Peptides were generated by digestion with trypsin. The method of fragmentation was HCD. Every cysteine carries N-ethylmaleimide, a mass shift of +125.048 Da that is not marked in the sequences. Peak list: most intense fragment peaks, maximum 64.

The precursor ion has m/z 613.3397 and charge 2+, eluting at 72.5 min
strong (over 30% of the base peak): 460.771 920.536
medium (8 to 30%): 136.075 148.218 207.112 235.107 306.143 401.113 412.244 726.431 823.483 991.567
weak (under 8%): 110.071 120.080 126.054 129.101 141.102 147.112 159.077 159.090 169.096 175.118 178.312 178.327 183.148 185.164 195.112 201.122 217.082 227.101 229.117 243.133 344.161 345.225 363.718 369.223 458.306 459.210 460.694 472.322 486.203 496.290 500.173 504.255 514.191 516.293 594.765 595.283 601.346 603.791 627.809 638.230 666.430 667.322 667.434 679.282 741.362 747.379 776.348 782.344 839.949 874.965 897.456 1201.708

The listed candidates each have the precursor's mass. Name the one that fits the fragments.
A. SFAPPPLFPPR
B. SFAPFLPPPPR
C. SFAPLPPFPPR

A, that is, SFAPPPLFPPR.

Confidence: confident
Identified fragments:
120.08,F immonium
141.10,int. AP-CO
169.10,int. AP
175.12,y1
195.11,int. PP
207.11,a2
235.11,b2
306.14,b3
363.72,y6++
369.22,y3
412.24,y7++
460.77,y8++
496.29,y9++
516.29,y4
726.43,y6
823.48,y7
920.54,y8
991.57,y9